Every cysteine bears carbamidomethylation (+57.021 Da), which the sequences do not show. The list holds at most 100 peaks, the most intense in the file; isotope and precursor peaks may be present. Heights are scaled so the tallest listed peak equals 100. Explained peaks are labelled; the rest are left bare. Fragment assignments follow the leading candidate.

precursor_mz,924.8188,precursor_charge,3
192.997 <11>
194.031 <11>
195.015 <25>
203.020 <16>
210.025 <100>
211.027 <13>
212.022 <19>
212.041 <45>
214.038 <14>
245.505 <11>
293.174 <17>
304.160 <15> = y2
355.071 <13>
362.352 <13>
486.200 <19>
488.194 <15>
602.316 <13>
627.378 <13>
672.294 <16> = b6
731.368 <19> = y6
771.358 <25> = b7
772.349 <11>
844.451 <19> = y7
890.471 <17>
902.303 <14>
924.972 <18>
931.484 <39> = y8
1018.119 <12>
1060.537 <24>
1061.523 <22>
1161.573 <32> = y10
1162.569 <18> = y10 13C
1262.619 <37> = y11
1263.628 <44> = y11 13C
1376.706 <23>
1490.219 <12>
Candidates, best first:
1) VNDQTNVPVIFGILTTESIEQAVER (confidence 90%)
Formula: C121H198N32O42 | Theoretical neutral mass: 2771.4341 Da | Precursor mass error: +0.2 ppm | Share of listed intensity explained: 34% | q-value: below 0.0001 | Species: Staphylococcus aureus | Precursor neutral mass: 2771.435 Da | Order not shown by the fragments: V1-N6, P8-L14, T16-E17, E20-V23, E24-R25

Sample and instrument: This sample is of Staphylococcus aureus origin. Recorded for this sample: material: cytoplasmic proteins; method: label-free nanoLC-MS/MS. Proteolytic enzyme: trypsin.